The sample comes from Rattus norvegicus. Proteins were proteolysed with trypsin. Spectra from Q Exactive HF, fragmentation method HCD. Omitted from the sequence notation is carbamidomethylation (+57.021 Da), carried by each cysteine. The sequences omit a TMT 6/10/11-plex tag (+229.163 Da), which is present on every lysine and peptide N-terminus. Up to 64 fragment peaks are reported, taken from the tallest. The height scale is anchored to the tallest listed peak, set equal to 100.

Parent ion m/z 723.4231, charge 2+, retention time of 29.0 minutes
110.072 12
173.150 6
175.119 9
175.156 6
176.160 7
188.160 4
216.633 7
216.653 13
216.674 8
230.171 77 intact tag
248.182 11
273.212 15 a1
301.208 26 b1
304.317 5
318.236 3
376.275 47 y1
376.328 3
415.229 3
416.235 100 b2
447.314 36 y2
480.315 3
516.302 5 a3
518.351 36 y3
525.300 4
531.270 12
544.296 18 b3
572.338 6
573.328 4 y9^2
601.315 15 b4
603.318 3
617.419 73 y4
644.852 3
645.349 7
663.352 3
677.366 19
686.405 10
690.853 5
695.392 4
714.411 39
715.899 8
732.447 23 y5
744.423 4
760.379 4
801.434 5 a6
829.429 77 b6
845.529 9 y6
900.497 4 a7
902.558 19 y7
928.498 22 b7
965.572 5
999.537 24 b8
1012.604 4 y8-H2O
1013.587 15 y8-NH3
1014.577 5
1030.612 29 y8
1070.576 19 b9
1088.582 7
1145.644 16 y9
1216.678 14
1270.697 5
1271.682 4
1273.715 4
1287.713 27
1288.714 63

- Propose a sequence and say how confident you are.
  ADQGLDVAAK
ID confidence: 99%
Alternative assignments: none in contention

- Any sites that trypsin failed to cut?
  Missed sites: 0.

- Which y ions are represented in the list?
  y1, y2, y3, y4, y5, y6, y7, y8 and y9.

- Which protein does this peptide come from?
  Microtubule-associated protein 2 (Map2, P15146), residues 1037 to 1046.

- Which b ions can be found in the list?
  b1, b2, b3, b4, b6, b7, b8 and b9.